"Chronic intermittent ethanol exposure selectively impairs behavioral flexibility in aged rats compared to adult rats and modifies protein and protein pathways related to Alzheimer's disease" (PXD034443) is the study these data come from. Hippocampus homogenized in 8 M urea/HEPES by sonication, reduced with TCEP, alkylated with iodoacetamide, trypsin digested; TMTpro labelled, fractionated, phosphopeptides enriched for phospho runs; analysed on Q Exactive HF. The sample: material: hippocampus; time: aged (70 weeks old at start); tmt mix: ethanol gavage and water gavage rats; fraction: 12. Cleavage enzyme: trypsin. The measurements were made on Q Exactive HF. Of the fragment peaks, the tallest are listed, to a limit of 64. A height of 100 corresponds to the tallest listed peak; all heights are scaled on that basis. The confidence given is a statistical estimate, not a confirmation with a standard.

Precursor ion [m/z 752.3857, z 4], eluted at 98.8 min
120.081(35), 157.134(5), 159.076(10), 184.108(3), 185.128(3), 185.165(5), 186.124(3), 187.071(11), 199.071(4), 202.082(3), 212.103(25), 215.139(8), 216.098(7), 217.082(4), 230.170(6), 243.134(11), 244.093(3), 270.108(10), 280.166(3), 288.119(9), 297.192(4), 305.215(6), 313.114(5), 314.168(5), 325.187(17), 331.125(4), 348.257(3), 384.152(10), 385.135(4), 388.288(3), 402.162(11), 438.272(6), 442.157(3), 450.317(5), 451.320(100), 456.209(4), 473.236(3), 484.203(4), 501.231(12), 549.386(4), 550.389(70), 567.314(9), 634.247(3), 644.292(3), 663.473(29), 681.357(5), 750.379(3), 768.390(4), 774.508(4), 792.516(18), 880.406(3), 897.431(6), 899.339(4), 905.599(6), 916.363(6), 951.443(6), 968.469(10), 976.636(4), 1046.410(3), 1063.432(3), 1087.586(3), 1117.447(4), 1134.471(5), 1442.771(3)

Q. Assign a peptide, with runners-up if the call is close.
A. DATNVGDEGGFAPNILENSEALELVK[+304.2071]
Estimated confidence: very high, 99%

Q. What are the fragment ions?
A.
- 451.320: y1
- 550.389: y2
- 120.081: F immonium
- 663.473: y3
- 212.103: int. PN
- 792.516: y4
- 325.187: int. PNI
- 501.231: b5
- 402.162: b4
- 187.071: b2
- 243.134: int. LE
- 384.152: b4-H2O
- 159.076: a2
- 270.108: b3-H2O
- 288.119: b3
- 567.314: int. PNILE
- 215.139: int. LE-CO
- 216.098: int. TN
- 916.363: b10
- 438.272: int. PNIL
- 305.215: tag ion
- 905.599: y5
- 681.357: int. PNILEN
- 313.114: int. ENS-H2O
- 157.134: int. AL-CO
- 1134.471: b12
- 774.508: y4-H2O
- 899.339: b10-NH3
- 1117.447: b12-NH3
- 331.125: int. ENS
- 385.135: b4-NH3
- 976.636: y6
- 199.071: int. SE-H2O
- 484.203: b5-NH3
- 217.082: int. SE
- 185.128: int. AL
- 473.236: a5
- 1063.432: b11
- 184.108: int. PN-CO
- 1046.410: b11-NH3
- 202.082: int. NS
- 244.093: int. EN

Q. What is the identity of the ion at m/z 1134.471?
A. m/z 1134.471 represents b12, namely the first 12 residues (DATNVGDEGGFA), charge 1+.